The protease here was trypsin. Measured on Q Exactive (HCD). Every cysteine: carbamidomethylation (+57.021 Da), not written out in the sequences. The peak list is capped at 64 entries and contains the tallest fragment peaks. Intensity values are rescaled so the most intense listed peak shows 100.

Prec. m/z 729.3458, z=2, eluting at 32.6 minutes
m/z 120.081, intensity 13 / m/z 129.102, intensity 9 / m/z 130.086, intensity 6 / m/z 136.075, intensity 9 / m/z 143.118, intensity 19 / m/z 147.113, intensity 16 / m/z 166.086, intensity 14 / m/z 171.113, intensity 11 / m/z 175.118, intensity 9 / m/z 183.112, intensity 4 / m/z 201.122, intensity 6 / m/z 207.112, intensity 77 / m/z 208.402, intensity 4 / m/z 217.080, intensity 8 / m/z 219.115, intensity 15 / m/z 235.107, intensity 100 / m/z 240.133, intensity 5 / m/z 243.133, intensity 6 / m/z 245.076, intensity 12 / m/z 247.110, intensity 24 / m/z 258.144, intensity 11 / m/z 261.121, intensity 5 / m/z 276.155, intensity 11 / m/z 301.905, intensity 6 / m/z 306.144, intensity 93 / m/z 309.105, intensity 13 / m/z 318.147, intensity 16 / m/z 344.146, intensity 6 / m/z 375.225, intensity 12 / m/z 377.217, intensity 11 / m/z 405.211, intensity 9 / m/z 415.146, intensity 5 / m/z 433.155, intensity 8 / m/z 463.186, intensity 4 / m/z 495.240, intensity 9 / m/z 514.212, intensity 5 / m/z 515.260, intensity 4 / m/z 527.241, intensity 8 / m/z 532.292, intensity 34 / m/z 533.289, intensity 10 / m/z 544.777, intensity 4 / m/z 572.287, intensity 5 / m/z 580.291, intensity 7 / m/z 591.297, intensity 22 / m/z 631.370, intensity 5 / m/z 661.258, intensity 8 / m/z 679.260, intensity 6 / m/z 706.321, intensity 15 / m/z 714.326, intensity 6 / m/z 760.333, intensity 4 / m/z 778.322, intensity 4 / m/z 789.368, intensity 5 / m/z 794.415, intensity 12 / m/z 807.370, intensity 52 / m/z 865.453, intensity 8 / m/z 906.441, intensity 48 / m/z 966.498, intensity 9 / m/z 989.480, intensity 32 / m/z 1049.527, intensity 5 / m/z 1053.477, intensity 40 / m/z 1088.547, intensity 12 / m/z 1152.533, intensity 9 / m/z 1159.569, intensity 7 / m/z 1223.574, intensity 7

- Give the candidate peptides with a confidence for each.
  SFAVM(ox)VTDSEVEK
Estimated probability: 0.99

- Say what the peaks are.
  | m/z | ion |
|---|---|
| 120.081 | F immonium |
| 129.102 | y1-H2O |
| 130.086 | y1-NH3 |
| 143.118 | AV-CO internal |
| 147.113 | y1 |
| 171.113 | AV internal |
| 183.112 | VT-H2O internal |
| 201.122 | VT internal |
| 207.112 | a2 |
| 217.080 | TD internal |
| 219.115 | VM(ox)-CO internal |
| 235.107 | b2 |
| 247.110 | VM(ox) internal |
| 258.144 | y2-H2O |
| 276.155 | y2 |
| 306.144 | b3 |
| 318.147 | AVM(ox) internal |
| 375.225 | y3 |
| 377.217 | a4 |
| 405.211 | b4 |
| 433.155 | TDSE internal |
| 463.186 | M(ox)VTD internal |
| 495.240 | y9-CH4SO(2+) |
| 527.241 | y9(2+) |
| 591.297 | y5 |
| 706.321 | y6 |
| 789.368 | y7-H2O |
| 807.370 | y7 |
| 906.441 | y8 |
| 989.480 | y9-CH4SO |
| 1053.477 | y9 |
| 1088.547 | y10-CH4SO |
| 1152.533 | y10 |
| 1223.574 | y11 |

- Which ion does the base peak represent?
  It is b2 at m/z 235.107: the first 2 residues (SF), charge 1+.

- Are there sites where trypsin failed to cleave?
  No site was missed.

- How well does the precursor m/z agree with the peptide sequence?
  The error is +1.0 ppm relative to the theoretical m/z of 729.3451.